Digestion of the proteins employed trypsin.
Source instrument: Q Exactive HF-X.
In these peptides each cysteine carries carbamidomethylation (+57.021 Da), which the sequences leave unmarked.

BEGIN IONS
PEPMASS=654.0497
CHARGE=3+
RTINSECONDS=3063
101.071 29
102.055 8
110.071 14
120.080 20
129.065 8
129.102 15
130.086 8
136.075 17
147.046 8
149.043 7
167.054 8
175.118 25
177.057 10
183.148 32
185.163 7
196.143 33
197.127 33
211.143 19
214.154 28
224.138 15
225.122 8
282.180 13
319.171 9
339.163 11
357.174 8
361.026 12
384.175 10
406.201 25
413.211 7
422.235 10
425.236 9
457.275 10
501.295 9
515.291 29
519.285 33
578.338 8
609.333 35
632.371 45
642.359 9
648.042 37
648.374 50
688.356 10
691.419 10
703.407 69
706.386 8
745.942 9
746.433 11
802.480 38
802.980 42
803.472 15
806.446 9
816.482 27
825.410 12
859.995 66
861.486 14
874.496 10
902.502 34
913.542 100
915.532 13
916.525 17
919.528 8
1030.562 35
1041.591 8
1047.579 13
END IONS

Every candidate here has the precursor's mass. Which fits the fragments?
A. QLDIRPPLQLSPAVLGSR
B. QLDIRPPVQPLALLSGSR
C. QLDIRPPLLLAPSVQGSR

The peptide is QLDIRPPVQPLALLSGSR (B). b and y ions matched in the spectrum: 7 for A, 17 for B and 7 for C.

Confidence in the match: 99%
Marked peaks:
175.12  y1
319.17  y3
406.20  y4
519.29  y5
632.37  y6
703.41  y7
816.48  y8
913.54  y9
457.28  y9^2
1041.59  y10
745.94  y14^2
802.48  y15^2
860.00  y16^2
916.53  y17^2
357.17  b3
919.53  b8
1047.58  b9
224.14  b2-H2O
225.12  b2-NH3
339.16  b3-H2O
609.33  b5-NH3
706.39  b6-NH3
902.50  b8-NH3
1030.56  b9-NH3
515.29  b9-H2O^2
101.07  a1
214.15  a2
648.04  precursor-H2O^3
648.37  precursor-NH3^3
183.15  int(PL-CO)
197.13  int(PV)
211.14  int(PL)
282.18  int(PLA)
422.24  int(PPVQ)
802.98  y15^2 isotope